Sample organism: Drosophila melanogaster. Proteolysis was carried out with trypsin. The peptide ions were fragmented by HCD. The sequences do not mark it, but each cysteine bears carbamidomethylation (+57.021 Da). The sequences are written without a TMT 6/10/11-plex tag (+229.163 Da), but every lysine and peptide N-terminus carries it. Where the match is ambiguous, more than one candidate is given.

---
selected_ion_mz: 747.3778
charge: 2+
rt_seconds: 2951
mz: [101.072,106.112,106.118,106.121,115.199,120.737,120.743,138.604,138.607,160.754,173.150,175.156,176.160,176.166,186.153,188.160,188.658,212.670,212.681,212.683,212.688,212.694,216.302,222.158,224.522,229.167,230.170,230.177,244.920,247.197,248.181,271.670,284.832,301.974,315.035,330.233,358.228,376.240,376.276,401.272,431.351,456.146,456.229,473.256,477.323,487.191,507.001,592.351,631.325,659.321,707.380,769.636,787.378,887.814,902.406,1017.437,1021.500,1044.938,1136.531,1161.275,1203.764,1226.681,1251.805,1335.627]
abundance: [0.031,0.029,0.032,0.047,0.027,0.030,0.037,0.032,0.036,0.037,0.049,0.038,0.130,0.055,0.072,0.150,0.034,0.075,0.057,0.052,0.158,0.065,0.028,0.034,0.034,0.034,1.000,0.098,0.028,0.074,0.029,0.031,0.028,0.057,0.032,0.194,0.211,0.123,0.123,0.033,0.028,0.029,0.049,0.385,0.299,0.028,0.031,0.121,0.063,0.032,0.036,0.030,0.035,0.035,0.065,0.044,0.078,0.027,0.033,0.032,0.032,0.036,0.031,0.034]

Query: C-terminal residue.
Lysine, K.

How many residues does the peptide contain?
Length: 9 residues.

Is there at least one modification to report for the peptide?
Affirmative: deamidation on N2.

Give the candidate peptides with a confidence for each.
1) QN[Deamidated]GEQDDTK (0.99)

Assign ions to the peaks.
- y1, 376.276
- y2, 477.323
- y3, 592.351
- y4, 707.380
- y7, 1021.500
- y8, 1136.531
- b1, 358.228
- b2, 473.256
- b4, 659.321
- b5, 787.378
- b6, 902.406
- b7, 1017.437
- b2-NH3, 456.229
- a1, 330.233
- a4, 631.325
- imm Q, 101.072
- intact tag, 230.170